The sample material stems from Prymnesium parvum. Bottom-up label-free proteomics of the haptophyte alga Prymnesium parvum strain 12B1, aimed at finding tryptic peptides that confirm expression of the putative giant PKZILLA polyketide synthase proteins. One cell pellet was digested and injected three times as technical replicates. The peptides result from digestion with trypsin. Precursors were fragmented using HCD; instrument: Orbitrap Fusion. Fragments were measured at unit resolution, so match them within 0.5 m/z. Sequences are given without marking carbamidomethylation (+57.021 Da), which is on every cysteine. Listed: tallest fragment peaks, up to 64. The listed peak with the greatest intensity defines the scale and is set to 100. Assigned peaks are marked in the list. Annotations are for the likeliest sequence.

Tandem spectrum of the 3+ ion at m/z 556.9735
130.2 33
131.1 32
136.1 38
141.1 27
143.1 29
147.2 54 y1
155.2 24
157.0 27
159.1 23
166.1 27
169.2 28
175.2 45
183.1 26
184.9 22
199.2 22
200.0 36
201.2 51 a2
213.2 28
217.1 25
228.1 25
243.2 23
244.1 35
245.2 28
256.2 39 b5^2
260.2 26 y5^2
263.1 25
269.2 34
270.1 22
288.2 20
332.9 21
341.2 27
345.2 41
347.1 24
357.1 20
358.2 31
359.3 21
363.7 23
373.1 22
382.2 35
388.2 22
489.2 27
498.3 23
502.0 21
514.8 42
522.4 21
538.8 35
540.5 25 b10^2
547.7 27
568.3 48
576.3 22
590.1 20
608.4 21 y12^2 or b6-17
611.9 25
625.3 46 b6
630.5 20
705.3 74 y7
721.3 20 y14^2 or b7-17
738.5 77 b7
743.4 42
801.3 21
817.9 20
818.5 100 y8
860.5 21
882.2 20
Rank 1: DLKPGNLLLDAEGSVK [0.99]
Modified residues: none
Chemical formula: C73H125N19O25
Intensity explained: 27%
Backbone bonds with an ion: 8 of 15
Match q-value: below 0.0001
Organism: Prymnesium parvum
Observed mass: 1667.899 Da
Stretches of unproven order: D1-G5, E12-V15